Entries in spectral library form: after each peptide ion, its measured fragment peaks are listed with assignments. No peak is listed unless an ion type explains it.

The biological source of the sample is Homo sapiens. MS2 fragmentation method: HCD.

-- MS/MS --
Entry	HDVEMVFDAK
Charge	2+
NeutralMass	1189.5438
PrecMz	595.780
84.045 : 8 [immonium E-H2O] | 84.081 : 19 [immonium K-NH3] | 102.055 : 9 [immonium E] | 104.053 : 15 [immonium M] | 110.072 : 100 [immonium H] | 120.081 : 19 [immonium F]
129.102 : 34 [y1-H2O] | 130.086 : 13 [y1-NH3] | 147.113 : 27 [y1] | 200.139 : 5 [y2-H2O] | 201.124 : 3 [y2-NH3] | 218.150 : 36 [y2]
235.082 : 3 [b2-H2O] | 253.093 : 44 [b2] | 263.103 : 4 [int(FD)] | 333.177 : 9 [y3] | 334.149 : 8 [b3-H2O] | 344.146 : 3 [int(DVE)]
352.161 : 8 [b3] | 362.170 : 3 [int(VFD)] | 475.185 : 4 [int(DVEM)] | 480.246 : 10 [y4] | 481.200 : 10 [b4] | 579.316 : 4 [y5]
612.244 : 12 [b5] | 683.320 : 3 [a6] | 710.356 : 4 [y6] | 711.311 : 13 [b6] | 839.395 : 4 [y7] | 938.465 : 10 [y8]
973.408 : 9 [b8] | 1053.492 : 12 [y9]
How sure: 99%

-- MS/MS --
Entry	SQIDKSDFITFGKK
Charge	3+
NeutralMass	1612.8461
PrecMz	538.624
120.082 : 28 [immonium F] | 129.103 : 58 [y1-H2O] | 130.087 : 6 [y1-NH3] | 147.113 : 15 [y1] | 186.124 : 21 [int(GK)] | 198.088 : 5 [b2-H2O]
199.072 : 14 [b2-NH3] | 215.140 : 4 [int(IT)] | 216.099 : 92 [b2] | 244.130 : 3 [int(DK)] | 329.184 : 5 [b3] | 332.230 : 22 [y3]
333.193 : 5 [int(FGK)] | 479.299 : 38 [y4] | 559.276 : 6 [b10-H2O(2+)] | 580.348 : 100 [y5] | 693.438 : 20 [y6] | 699.883 : 19 [y12(2+)]
774.368 : 13 [b7] | 840.507 : 12 [y7] | 903.436 : 5 [b8-H2O] | 921.435 : 44 [b8] | 1042.559 : 12 [y9]
How sure: 99%

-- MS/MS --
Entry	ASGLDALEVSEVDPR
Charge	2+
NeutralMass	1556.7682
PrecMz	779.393
175.119 : 4 [y1] | 198.087 : 7 [b3-H2O] | 255.145 : 3 [y2-NH3] | 272.171 : 100 [y2] | 286.140 : 3 [int(GLD)] | 300.154 : 3 [int(LDA)]
426.197 : 4 [b5-H2O] | 444.213 : 3 [b5] | 615.300 : 3 [y5] | 702.344 : 14 [y6] | 801.407 : 14 [y7] | 930.451 : 16 [y8]
1043.532 : 13 [y9] | 1114.573 : 3 [y10] | 1115.579 : 4 [y10 13C] | 1229.601 : 3 [y11] | 1230.599 : 4 [y11 13C]
How sure: 99%

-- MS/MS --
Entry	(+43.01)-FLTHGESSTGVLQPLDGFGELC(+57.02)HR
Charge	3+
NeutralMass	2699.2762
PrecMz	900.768
101.072 : 16 [immonium Q] | 110.072 : 13 [immonium H] | 120.081 : 18 [immonium F] | 163.086 : 6 [a1] | 175.119 : 20 [y1] | 183.149 : 21 [int(PL-CO)]
191.081 : 6 [b1] | 211.144 : 8 [int(PL)] | 242.150 : 20 [int(LQ)] | 304.165 : 3 [b2] | 312.178 : 6 [y2] | 326.171 : 13 [int(PLD)]
472.207 : 9 [y3] | 488.227 : 6 [y8(2+)] | 521.734 : 16 [b10-H2O(2+)] | 542.269 : 3 [b4] | 545.740 : 6 [y9(2+)] | 585.292 : 13 [y4]
602.281 : 6 [y10(2+)] | 650.807 : 25 [y11(2+)] | 705.832 : 12 [y12-H2O(2+)] | 706.329 : 13 [y12-NH3(2+)] | 728.332 : 7 [b6] | 771.355 : 23 [y6]
815.362 : 8 [b7] | 884.396 : 4 [b8-H2O] | 918.423 : 8 [y7] | 975.445 : 52 [y8] | 985.441 : 3 [b9-H2O] | 1042.463 : 14 [b10-H2O]
1060.468 : 39 [b10] | 1090.471 : 34 [y9] | 1159.541 : 41 [b11] | 1203.562 : 12 [y10] | 1272.620 : 18 [b12] | 1282.602 : 3 [y11-H2O]
1300.610 : 100 [y11] | 1400.680 : 13 [b13] | 1411.629 : 9 [y12-NH3] | 1428.664 : 7 [y12] | 1541.745 : 3 [y13]
How sure: 99%